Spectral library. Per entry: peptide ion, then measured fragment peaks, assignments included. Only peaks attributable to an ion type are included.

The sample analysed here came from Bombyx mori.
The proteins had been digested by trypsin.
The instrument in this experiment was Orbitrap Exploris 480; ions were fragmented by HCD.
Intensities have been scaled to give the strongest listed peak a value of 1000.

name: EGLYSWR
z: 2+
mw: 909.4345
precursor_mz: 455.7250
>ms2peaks
102.055 = 121 a(1) / 112.087 = 26 immonium R-NH3 / 136.076 = 1000 immonium Y / 158.093 = 43 y(1)-NH3 / 159.093 = 68 immonium W / 169.061 = 127 b(2)-H2O / 175.119 = 294 y(1) / 187.072 = 117 b(2) /
246.124 = 55 int. SW-CO / 274.119 = 57 int. SW / 344.174 = 55 y(2)-NH3 / 361.199 = 184 y(2) / 431.204 = 36 y(3)-NH3 / 448.232 = 767 y(3) / 593.283 = 44 y(4)-H2O / 611.295 = 625 y(4) /
724.379 = 79 y(5) / 781.401 = 107 y(6)
Confidence in the match: almost certain

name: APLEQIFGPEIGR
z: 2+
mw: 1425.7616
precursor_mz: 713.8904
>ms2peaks
158.093 = 35 y(1)-NH3 / 169.098 = 472 b(2) / 171.113 = 34 int. IG / 175.119 = 143 y(1) / 183.150 = 267 int. PL-CO / 199.108 = 86 int. PE-CO / 211.145 = 228 int. PL / 215.140 = 53 int. LE-CO /
227.103 = 105 int. PE / 232.141 = 125 y(2) / 240.099 = 42 int. EQ-H2O / 243.133 = 46 int. LE / 258.110 = 77 int. EQ / 264.172 = 74 b(3)-H2O / 282.182 = 150 b(3) / 340.188 = 249 int. PLE /
345.225 = 119 y(3) / 353.182 = 30 int. LEQ-H2O / 371.193 = 78 int. LEQ / 383.231 = 61 a(4) / 411.225 = 192 b(4) / 468.247 = 196 int. PLEQ / 522.258 = 30 b(5)-NH3 / 539.284 = 163 b(5) /
571.322 = 161 y(5) / 581.332 = 74 int. PLEQI / 611.317 = 35 y(6)-NH3 / 624.376 = 74 a(6) / 628.343 = 585 y(6) / 652.370 = 72 b(6) / 678.375 = 60 y(12)++ / 705.376 = 32 parent-NH3++ /
758.390 = 38 y(7)-NH3 / 775.412 = 1000 y(7) / 888.497 = 509 y(8) / 998.551 = 47 y(9)-H2O / 999.533 = 128 y(9)-NH3 / 1016.556 = 480 y(9) / 1127.588 = 60 y(10)-H2O / 1128.578 = 76 y(10)-NH3 /
1145.599 = 443 y(10) / 1258.683 = 292 y(11)
Confidence in the match: almost certain